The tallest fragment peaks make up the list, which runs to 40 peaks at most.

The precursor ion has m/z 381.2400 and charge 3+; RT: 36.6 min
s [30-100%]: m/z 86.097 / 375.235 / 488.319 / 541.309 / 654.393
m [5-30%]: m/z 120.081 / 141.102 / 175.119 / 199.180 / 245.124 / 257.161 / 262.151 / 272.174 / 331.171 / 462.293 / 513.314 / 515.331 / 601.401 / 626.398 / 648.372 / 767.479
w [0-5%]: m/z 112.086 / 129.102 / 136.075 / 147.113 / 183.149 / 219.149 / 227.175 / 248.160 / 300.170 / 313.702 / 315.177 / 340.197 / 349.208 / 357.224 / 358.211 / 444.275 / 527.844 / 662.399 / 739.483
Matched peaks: 175.119 is y1 +R | 262.151 is y2 +S | 375.235 is y3 +L | 488.319 is y4 +L | 601.401 is y5 +L | 527.844 is y9²⁺ | 331.171 is b3 +SSR | 541.309 is b5 +PL | 654.393 is b6 +L | 767.479 is b7 +L | 245.124 is y2-NH3 | 357.224 is y3-H2O | 358.211 is y3-NH3 | 513.314 is a5 | 626.398 is a6 | 739.483 is a7 | 199.180 is internal LL-CO | 227.175 is internal LL | 86.097 is imm(L/I) | 112.086 is imm(R-NH3)
Match: SSRPLLLLSR
How sure: 99%
Modifications: none; Calculated monoisotopic mass: 1140.6979 Da; Error: +0.2 ppm; Backbone bonds with an ion: 7 of 9; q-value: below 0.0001; Species: Sordaria macrospora; Measured neutral mass: 1140.698 Da; Order taken from the database: S2-R3, P4-L5

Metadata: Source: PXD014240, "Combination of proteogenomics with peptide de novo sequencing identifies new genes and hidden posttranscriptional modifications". The material is from Sordaria macrospora. The sample: strain: R19027 (wild type); genotype: wild type; genome: PRJNA391581; material: mycelium; time: 7 days; medium: BMM liquid medium; method: trypsin digestion, pH 8. Digested with trypsin.